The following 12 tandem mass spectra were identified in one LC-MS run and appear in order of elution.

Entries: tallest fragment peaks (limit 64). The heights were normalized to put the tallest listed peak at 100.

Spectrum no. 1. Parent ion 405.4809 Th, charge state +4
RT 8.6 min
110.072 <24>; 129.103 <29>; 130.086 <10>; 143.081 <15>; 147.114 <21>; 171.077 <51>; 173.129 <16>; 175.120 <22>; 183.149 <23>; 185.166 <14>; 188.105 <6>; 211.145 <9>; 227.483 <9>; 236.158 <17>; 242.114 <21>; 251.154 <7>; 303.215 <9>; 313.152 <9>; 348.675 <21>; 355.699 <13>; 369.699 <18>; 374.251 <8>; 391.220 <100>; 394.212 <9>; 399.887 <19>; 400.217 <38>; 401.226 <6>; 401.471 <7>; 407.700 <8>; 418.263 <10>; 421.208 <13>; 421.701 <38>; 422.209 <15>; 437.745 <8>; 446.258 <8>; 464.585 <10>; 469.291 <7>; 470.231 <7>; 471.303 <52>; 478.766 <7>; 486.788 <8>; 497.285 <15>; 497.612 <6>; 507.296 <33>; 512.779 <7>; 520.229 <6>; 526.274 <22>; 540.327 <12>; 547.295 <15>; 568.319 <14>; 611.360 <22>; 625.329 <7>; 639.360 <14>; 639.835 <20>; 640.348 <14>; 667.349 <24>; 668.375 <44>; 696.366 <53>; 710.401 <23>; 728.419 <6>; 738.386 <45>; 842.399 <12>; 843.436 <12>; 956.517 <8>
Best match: KVLGQHLDQEPAKR
Estimated probability: 99%
Elemental formula: C70H119N23O21
Monoisotopic mass: 1617.8951 Da
Intensity explained: 29%
Species: Bos taurus
Peak labels:
imm(H) 110.07
y1 175.12
b2-NH3 211.15
y4++ 236.16
y2 303.22
y6-H2O++ 355.70
y3 374.25
parent-NH3++++ 401.23
b8-NH3++ 437.75
b8++ 446.26
y12+++ 464.59
y4 471.30
y8++ 478.77
y13+++ 497.61
y9++ 547.30
y11++ 639.84
y12++ 696.37
y6-H2O 710.40
y6 728.42
y7 843.44
y8 956.52

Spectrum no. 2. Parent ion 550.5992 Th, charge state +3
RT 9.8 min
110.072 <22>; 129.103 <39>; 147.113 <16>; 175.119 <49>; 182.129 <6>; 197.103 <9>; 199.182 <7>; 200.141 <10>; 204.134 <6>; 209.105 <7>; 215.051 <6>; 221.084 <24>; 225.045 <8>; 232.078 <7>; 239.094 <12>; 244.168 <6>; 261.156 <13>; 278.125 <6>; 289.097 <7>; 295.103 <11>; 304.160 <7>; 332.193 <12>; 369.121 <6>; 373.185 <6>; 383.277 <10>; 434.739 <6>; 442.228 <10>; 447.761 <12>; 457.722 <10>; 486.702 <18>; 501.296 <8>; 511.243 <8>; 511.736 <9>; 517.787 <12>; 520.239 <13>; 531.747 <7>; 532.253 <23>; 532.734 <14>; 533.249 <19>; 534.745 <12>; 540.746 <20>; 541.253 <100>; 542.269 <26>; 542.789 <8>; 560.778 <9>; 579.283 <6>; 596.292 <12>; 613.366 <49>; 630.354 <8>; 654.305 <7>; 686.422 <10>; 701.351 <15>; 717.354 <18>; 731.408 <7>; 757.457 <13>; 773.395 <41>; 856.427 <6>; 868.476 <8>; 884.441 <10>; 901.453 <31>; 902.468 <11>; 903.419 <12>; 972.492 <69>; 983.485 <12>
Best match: AC(cam)QVAHDHTDQVIR
Estimated probability: 99%
Elemental formula: C67H108N24O23S
Monoisotopic mass: 1648.7740 Da
Intensity explained: 16%
Species: Bos taurus
Peak labels:
imm(H) 110.07
y1 175.12
b2 232.08
y7++ 434.74
y9++ 560.78
y10++ 596.29
y5 630.35
y12-NH3++ 701.35
y6 731.41
y7 868.48
y8 983.49
Likely also present: M(ox)GHAGAIIAGGK (2+), giving y1 147.11, y2 204.13, y3 261.16, y4 332.19, b7 654.31, y8 686.42, y9 757.46

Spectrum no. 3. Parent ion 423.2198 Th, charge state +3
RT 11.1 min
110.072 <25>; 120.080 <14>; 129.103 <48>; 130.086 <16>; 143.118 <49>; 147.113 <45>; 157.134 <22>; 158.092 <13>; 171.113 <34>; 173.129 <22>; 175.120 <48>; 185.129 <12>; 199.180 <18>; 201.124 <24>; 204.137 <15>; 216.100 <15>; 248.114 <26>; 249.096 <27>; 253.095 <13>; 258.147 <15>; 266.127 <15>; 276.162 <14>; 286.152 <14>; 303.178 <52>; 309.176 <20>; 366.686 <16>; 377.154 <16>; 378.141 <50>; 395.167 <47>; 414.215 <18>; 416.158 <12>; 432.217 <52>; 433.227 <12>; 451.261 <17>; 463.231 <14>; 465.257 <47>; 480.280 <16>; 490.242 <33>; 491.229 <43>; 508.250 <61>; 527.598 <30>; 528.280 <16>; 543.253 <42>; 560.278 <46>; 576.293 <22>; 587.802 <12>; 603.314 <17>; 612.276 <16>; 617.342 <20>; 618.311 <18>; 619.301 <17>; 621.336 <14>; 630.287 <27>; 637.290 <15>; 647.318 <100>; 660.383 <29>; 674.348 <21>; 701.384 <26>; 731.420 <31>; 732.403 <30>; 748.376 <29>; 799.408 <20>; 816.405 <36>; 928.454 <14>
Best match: QHELLSQEQR
Estimated probability: 99%
Elemental formula: C52H86N18O19
Monoisotopic mass: 1266.6317 Da
Intensity explained: 49%
Species: Bos taurus
Peak labels:
imm(H) 110.07
y1-NH3 158.09
LS-CO internal 173.13
y1 175.12
LS internal 201.12
SQ internal 216.10
b2-H2O 248.11
b2-NH3 249.10
b2 266.13
y2-NH3 286.15
y2 303.18
b3-H2O 377.15
b3-NH3 378.14
b3 395.17
y3-H2O 414.22
y3 432.22
b4-H2O 490.24
b4-NH3 491.23
b4 508.25
y4-NH3 543.25
y4 560.28
b5-H2O 603.31
b5 621.34
y5-NH3 630.29
y5 647.32

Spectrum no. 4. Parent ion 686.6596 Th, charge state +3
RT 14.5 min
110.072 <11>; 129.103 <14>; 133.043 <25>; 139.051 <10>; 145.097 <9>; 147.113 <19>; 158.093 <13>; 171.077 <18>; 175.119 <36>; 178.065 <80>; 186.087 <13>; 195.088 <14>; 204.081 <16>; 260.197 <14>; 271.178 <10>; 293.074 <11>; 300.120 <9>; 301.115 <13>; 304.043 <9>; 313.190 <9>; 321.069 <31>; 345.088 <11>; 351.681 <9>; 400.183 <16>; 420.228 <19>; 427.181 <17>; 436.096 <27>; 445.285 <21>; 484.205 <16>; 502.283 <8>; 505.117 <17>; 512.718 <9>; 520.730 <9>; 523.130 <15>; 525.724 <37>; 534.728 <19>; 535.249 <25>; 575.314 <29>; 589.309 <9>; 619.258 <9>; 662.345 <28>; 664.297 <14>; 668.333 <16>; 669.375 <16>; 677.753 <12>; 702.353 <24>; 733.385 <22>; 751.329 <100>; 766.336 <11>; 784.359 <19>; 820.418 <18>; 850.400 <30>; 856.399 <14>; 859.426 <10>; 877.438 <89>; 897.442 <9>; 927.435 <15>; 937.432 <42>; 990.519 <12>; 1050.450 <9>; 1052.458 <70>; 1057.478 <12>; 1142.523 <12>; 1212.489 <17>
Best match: GSAEHHFSNTLGSASPTTTR
Estimated probability: 99%
Elemental formula: C85H132N28O32
Monoisotopic mass: 2056.9562 Da
Intensity explained: 28%
Species: Bos taurus
Peak labels:
imm(H) 110.07
y1-NH3 158.09
y1 175.12
b8++ 427.18
b9++ 484.21
b10-H2O++ 525.72
b10++ 534.73
y5 575.31
b6 619.26
y6 662.35
y7 733.39
y8 820.42
y9-H2O 859.43
y9 877.44
y10 990.52
Likely also present: C(cam)C(cam)DSVSEDC(cam)IK (2+), giving y1 147.11, y2 260.20, b2 321.07, y3 420.23, b3 436.10, b4 523.13, y5 664.30, y6 751.33, y7 850.40, y8 937.43, y9 1052.46, y10 1212.49

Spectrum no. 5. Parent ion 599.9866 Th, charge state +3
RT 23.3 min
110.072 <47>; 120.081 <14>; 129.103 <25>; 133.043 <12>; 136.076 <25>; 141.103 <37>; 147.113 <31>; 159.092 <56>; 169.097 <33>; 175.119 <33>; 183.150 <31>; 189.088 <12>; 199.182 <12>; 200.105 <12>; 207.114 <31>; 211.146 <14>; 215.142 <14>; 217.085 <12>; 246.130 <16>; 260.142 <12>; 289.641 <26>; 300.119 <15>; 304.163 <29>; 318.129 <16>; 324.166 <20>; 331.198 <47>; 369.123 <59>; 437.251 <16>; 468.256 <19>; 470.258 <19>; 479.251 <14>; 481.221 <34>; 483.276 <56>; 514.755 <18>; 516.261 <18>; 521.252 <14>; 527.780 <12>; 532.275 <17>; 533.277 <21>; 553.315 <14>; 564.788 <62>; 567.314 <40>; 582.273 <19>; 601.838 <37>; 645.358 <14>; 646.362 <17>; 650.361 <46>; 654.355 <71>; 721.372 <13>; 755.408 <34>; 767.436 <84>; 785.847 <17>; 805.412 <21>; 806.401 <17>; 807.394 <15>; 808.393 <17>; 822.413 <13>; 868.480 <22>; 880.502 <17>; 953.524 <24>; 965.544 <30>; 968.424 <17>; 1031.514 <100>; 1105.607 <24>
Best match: QPC(cam)IPPPQLQQHQVK
Estimated probability: 90%
Elemental formula: C79H128N24O22S
Monoisotopic mass: 1796.9356 Da
Intensity explained: 26%
Species: Bos taurus
Peak labels:
imm(H) 110.07
y1-H2O 129.10
imm(C(cam)) 133.04
y1 147.11
b3-NH3 369.12
b4-H2O 481.22
y9++ 553.32
y10++ 601.84
y11++ 650.36
y7 880.50
b9 1031.51
y9 1105.61

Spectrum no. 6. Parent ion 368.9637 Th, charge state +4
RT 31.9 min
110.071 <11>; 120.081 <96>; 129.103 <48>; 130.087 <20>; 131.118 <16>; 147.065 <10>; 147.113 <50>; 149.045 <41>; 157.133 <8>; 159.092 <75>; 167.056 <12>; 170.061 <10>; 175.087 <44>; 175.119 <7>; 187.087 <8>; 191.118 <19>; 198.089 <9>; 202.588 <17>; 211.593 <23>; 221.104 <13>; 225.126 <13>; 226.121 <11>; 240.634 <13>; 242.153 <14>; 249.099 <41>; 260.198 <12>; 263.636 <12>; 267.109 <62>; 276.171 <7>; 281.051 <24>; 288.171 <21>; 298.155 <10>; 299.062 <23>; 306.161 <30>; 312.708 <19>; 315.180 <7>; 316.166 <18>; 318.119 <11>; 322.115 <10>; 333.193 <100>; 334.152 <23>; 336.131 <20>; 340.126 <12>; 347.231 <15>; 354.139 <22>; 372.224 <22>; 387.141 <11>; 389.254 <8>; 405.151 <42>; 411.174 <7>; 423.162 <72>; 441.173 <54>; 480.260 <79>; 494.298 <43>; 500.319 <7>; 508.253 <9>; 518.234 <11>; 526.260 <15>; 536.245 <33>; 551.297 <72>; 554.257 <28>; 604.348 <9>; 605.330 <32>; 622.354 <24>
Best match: FKLPEMNIKPQK
Estimated probability: 90%
Elemental formula: C68H113N17O17S
Monoisotopic mass: 1471.8221 Da
Intensity explained: 16%
Species: Bos taurus
Peak labels:
imm(F) 120.08
y1-H2O 129.10
y1-NH3 130.09
y1 147.11
y4-NH3++ 242.15
b2 276.17
y3 372.22
b3 389.25
y4 500.32
Likely also present: EHSSLAFWK (3+), giving b2 267.11, y2 333.19, b3 354.14, b4 441.17, y3 480.26, y4 551.30, b5 554.26

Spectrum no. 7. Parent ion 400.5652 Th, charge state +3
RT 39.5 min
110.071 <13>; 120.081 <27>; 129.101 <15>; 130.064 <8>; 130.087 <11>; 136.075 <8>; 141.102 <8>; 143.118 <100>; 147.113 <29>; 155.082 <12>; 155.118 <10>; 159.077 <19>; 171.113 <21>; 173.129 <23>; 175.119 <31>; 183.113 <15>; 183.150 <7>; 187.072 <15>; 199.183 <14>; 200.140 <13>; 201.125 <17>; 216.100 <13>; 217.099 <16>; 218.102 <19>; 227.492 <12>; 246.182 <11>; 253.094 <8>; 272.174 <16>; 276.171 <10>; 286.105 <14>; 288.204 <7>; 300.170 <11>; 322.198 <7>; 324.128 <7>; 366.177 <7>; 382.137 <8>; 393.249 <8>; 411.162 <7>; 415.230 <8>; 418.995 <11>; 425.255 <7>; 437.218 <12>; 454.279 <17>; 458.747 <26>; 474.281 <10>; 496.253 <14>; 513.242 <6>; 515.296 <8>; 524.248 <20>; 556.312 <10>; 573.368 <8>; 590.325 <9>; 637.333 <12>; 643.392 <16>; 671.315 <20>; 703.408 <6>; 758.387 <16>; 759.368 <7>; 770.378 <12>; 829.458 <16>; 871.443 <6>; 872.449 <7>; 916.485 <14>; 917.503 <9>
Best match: GILSADHLFVK
Estimated probability: 99%
Elemental formula: C56H90N14O15
Monoisotopic mass: 1198.6710 Da
Intensity explained: 41%
Species: Bos taurus
Peak labels:
imm(H) 110.07
imm(F) 120.08
y1-H2O 129.10
y1-NH3 130.09
a2 143.12
y1 147.11
b2 171.11
y2 246.18
y5++ 322.20
ADH internal 324.13
DHL internal 366.18
y3 393.25
SADH internal 411.16
y7++ 415.23
ADHL internal 437.22
y8++ 458.75
DHLF internal 513.24
y9++ 515.30
y5 643.39
y7 829.46
y8 916.49

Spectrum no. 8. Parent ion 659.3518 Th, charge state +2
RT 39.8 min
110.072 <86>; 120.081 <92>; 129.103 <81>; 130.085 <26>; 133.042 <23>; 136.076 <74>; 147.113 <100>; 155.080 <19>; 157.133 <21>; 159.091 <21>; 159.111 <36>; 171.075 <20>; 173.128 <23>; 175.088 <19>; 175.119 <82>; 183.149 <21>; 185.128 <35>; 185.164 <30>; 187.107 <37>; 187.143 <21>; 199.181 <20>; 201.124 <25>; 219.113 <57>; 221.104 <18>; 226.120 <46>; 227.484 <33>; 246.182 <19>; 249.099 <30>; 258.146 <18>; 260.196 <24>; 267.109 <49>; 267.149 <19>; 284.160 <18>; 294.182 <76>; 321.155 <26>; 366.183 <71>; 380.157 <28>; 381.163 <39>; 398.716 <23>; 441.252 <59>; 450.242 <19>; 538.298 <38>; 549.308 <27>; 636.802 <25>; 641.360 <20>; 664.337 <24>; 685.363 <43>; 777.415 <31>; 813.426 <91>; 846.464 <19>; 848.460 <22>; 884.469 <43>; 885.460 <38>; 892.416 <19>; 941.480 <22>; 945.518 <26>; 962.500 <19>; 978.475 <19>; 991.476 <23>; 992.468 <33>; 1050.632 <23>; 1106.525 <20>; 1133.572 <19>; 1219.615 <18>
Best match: LAGNNALDVFQR
Estimated probability: 99%
Elemental formula: C57H92N18O18
Monoisotopic mass: 1316.6837 Da
Intensity explained: 17%
Peak labels:
imm(F) 120.08
a2 157.13
y1 175.12
b2 185.13
y3 450.24
y4 549.31
y5 664.34
y6 777.42
y7 848.46
y8 962.50
y10 1133.57

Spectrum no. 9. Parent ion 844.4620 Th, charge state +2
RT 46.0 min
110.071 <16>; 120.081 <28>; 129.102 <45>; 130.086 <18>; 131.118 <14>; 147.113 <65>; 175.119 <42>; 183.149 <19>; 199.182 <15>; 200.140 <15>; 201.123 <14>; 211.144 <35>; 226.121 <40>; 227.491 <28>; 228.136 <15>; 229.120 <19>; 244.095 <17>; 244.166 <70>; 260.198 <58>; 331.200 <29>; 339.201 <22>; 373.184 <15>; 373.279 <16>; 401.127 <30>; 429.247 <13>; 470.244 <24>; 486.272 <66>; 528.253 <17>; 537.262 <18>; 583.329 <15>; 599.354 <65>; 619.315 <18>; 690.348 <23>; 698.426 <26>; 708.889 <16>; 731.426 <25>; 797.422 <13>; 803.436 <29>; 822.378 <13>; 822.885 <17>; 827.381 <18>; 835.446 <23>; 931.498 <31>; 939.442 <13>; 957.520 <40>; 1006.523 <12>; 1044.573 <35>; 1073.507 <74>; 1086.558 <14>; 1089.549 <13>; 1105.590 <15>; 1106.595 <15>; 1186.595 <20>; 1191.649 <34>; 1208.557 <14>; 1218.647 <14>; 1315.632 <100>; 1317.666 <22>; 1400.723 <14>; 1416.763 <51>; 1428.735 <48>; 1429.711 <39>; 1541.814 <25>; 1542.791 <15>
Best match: ERVEELTTDLEILK
Estimated probability: 90%
Elemental formula: C73H126N18O27
Monoisotopic mass: 1686.9040 Da
Intensity explained: 30%
Species: Bos taurus
Peak labels:
y1-H2O 129.10
y1-NH3 130.09
y1 147.11
y2 260.20
y3 373.28
b9-H2O++ 528.25
b9++ 537.26
parent-H2O++ 835.45
b9 1073.51
b10 1186.60
b11 1315.63
a12 1400.72
b12 1428.74
b13 1541.81

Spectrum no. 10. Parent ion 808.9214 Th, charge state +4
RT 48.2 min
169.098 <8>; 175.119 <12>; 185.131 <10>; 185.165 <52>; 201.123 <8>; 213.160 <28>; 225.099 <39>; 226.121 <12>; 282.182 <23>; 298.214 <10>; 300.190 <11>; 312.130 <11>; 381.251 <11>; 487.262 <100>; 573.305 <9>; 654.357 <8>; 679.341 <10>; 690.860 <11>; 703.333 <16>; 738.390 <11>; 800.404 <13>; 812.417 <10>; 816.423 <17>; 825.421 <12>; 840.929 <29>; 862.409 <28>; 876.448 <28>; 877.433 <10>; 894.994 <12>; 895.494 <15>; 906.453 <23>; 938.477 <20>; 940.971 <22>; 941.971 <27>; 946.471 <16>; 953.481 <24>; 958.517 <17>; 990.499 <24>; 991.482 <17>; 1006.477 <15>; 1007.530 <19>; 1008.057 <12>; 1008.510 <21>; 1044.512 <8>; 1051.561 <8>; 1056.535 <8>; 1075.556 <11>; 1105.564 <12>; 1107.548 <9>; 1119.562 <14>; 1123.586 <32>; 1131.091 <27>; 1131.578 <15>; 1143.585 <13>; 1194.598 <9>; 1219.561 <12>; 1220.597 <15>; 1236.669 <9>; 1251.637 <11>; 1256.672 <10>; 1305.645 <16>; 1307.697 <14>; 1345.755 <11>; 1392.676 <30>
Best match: FPNTLPGPGGLAEVAGTC(cam)LPHAHISPGPSGAPR
Estimated probability: 90%
Elemental formula: C143H222N42O42S
Monoisotopic mass: 3231.6248 Da
Intensity explained: 24%
Species: Bos taurus
Peak labels:
y1 175.12
y5 487.26
b5 573.31
y14++ 690.86
y8 738.39
y9 825.42
y18++ 906.45
b10 938.48
y19++ 941.97
b11 1051.56
y11 1075.56
b12-NH3 1105.56
b13 1251.64

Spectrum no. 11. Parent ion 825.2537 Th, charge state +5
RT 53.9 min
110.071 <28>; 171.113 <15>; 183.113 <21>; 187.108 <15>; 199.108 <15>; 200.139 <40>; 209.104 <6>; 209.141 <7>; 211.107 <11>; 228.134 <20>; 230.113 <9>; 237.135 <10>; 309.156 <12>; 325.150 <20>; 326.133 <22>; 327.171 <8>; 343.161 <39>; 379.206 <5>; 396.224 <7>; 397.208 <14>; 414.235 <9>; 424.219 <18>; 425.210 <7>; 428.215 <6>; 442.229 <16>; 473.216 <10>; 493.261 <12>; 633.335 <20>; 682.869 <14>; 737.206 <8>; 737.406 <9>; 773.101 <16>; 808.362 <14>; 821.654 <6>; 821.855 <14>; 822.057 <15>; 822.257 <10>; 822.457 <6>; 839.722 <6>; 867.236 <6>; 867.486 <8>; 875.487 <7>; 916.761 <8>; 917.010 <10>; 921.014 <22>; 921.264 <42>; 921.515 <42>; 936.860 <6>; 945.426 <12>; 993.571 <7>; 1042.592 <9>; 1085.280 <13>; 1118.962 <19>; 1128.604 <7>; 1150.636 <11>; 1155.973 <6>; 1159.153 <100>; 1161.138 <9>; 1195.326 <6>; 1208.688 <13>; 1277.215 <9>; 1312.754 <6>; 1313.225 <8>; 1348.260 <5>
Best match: QVDVPTQTGAFGILAAHVPTLQVLRPGLVVVHAEDGTTSK
Estimated probability: 90%
Elemental formula: C184H301N51O56
Monoisotopic mass: 4121.2273 Da
Intensity explained: 67%
Species: Bos taurus
Peak labels:
imm(H) 110.07
GI internal 171.11
PT internal 199.11
a2 200.14
AH internal 209.10
HV-CO internal 209.14
b2-NH3 211.11
b2 228.13
TQ internal 230.11
HV internal 237.14
b3-H2O 325.15
b3-NH3 326.13
b3 343.16
AAHV internal 379.21
a4 414.24
b4-H2O 424.22
b4-NH3 425.21
PTQT internal 428.22
b4 442.23
y9++ 473.22
y5 493.26
y22+++ 773.10
y8 808.36
parent-H2O^5 821.65
parent-NH3^5 821.86
parent-NH3^5 13C 822.06
parent-NH3^5 13C2 822.26
parent-NH3^5 13C3 822.46
y25+++ 875.49
y27+++ 936.86
y9 945.43
y29+++ 993.57
y30+++ 1042.59
y32+++ 1085.28
y33+++ 1118.96
y22-NH3++ 1150.64
y22++ 1159.15
y35+++ 1195.33
y23++ 1208.69
y24++ 1277.22
y25++ 1312.75
y26++ 1348.26

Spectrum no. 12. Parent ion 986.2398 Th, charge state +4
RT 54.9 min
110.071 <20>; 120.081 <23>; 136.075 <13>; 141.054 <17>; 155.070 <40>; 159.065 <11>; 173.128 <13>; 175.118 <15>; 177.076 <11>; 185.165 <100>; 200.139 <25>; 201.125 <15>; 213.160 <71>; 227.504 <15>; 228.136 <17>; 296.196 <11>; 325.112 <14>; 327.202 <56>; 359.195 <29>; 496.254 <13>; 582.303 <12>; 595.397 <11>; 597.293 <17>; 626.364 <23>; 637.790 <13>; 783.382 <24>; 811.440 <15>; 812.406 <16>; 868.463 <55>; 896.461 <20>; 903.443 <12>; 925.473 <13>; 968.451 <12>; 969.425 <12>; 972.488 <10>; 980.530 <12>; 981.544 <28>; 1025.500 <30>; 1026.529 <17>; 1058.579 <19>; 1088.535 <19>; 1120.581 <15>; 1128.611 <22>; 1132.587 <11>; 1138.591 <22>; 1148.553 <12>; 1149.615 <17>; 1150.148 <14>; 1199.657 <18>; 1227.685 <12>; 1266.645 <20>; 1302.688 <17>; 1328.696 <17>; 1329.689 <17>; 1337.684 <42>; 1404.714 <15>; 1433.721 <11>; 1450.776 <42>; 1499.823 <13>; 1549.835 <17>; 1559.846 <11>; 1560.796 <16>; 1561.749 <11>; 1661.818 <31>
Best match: LVNLGC(cam)AMGHPSFVMSNSFTNQVLAQIELWTHPDK
Estimated probability: 90%
Elemental formula: C175H269N47O51S3
Monoisotopic mass: 3940.9063 Da
Intensity explained: 45%
Species: Bos taurus
Peak labels:
imm(H) 110.07
imm(F) 120.08
a2 185.17
NL-CO internal 200.14
b2 213.16
NL internal 228.14
b3 327.20
y3 359.20
y4 496.25
y5 597.29
y6 783.38
y7 896.46
y8 1025.50
y9-H2O 1120.58
y9 1138.59
y10 1266.65
y11 1337.68
y12 1450.78
y13 1549.84

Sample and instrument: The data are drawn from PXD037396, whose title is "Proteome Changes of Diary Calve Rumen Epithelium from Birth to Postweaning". Derived from Bos taurus. Rumen epithelium ground in liquid nitrogen, lysed in urea buffer, reduced, alkylated, acetone precipitated, trypsin digested and C18 desalted. Label-free nanoLC-MS/MS on a C18 column with a Q Exactive HF, data-dependent top-40 HCD. Recorded for this sample: strain: Holstein; material: rumen epithelium. The enzyme used for digestion was trypsin. Fragmentation: HCD; instrument: Q Exactive HF.